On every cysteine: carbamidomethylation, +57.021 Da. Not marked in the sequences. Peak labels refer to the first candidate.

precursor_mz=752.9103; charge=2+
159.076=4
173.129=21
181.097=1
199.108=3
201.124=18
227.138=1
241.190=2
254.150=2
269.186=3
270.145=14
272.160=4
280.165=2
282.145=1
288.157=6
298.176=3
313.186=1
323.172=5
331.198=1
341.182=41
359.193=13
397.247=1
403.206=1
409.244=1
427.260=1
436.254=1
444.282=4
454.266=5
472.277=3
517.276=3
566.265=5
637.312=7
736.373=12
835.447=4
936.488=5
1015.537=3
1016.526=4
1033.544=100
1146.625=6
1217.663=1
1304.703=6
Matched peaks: int SA (159.076), a2 (173.129), int PT-H2O (181.097), int PT (199.108), b2 (201.124), int ISA-H2O (254.150), b3-H2O (270.145), int ISA (272.160), int PTV-H2O (280.165), b3 (288.157), int PTV (298.176), a4 (331.198), b4-H2O (341.182), b4 (359.193), int PTVV (397.247), y3 (403.206), a5 (444.282), b5-H2O (454.266), b5 (472.277), y9²⁺ (517.276), y4 (566.265), y5 (637.312), y6 (736.373), y7 (835.447), y8 (936.488), y9-H2O (1015.537), y9-NH3 (1016.526), y9 (1033.544), y10 (1146.625), y11 (1217.663), y12 (1304.703)
Potential peptides:
* SISALPTVVAYNNR [confident]
Formula: C66H109N19O21
Precursor mass error: +1.0 ppm
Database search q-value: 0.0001
From protein: Sperm-associated antigen 1 (SPAG1, Q07617)
Measured neutral mass: 1503.806 Da
Stretches of unproven order: S1-I2, N12-R14

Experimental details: organism=Homo sapiens. Proteins were digested with trypsin. Precursors were fragmented using HCD; instrument: Q Exactive HF.